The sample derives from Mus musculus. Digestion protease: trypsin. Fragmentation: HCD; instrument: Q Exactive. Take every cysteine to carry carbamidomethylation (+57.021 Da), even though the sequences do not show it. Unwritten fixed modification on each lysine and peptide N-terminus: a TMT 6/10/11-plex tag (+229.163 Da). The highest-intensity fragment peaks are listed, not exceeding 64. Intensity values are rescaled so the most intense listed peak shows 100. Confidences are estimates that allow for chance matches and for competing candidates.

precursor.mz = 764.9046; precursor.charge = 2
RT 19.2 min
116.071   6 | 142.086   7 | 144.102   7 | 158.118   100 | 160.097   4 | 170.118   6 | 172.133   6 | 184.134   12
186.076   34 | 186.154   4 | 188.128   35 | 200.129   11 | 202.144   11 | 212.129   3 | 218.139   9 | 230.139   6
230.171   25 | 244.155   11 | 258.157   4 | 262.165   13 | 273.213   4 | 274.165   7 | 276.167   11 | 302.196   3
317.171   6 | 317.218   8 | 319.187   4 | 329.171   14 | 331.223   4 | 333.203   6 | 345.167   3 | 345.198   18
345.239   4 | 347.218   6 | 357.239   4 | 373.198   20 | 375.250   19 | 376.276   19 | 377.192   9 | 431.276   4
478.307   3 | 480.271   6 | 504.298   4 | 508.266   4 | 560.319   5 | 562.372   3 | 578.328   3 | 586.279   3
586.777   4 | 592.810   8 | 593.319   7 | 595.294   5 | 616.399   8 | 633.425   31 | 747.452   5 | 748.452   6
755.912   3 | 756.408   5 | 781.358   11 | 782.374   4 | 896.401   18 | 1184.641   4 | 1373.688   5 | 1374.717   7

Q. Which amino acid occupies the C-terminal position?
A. K = lysine.

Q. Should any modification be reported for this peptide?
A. No modifications to list.

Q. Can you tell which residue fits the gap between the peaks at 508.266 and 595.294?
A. The observed gap, 87.028, agrees with the residue mass of serine (S), 87.032.

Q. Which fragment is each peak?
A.
* 376.276 = y1 +K
* 633.425 = y3 +TR
* 748.452 = y4 +D
* 592.810 = y8++
* 345.198 = b1 +D
* 508.266 = b2 +Y
* 595.294 = b3 +S
* 781.358 = b5 +AD
* 616.399 = y3-NH3
* 480.271 = a2
* 230.171 = tag ion

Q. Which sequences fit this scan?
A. DYSADDTRK (confidence 0.99)

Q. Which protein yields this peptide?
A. Dystrophin (Dmd, P11531), residues 2643 to 2651.

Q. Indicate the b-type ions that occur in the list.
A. b1, b2, b3 and b5.